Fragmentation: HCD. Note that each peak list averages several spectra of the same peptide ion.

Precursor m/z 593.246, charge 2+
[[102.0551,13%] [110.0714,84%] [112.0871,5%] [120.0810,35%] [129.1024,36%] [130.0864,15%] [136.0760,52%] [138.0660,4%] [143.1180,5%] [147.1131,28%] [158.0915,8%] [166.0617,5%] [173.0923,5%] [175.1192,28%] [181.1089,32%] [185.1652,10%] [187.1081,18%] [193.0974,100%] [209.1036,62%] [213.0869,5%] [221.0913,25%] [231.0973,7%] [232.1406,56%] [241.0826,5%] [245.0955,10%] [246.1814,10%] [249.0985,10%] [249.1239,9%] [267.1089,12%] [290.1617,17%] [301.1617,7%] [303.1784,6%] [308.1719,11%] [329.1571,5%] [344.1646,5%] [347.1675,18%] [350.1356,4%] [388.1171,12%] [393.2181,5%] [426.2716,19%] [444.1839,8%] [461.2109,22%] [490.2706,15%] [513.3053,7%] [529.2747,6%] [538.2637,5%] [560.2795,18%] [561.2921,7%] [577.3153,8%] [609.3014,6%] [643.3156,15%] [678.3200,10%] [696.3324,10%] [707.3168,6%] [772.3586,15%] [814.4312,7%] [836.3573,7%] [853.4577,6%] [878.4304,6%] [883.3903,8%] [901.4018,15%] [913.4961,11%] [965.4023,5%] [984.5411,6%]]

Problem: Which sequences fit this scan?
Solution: GYEEM(+15.99)VNN(+0.98)GR
Probability correct: 0.99

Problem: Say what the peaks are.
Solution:
175.1192 y1
232.1406 y2
347.1675 y3
461.2109 y4
560.2795 y5
707.3168 y6
836.3573 y7
965.4023 y8
221.0913 b2
350.1356 b3
158.0915 y1-NH3
329.1571 y3-H2O
444.1839 y4-NH3
643.3156 y6-CH4SO
772.3586 y7-CH4SO
901.4018 y8-CH4SO
193.0974 a2
102.0551 imm(E)
112.0871 imm(R-NH3)
136.0760 imm(Y)
561.2921 y5 isotope

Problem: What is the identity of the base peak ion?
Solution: The peak at m/z 193.0974 belongs to a2, i.e. the first 2 residues (GY), charge 1+, minus CO.

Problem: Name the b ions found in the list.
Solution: b2 and b3.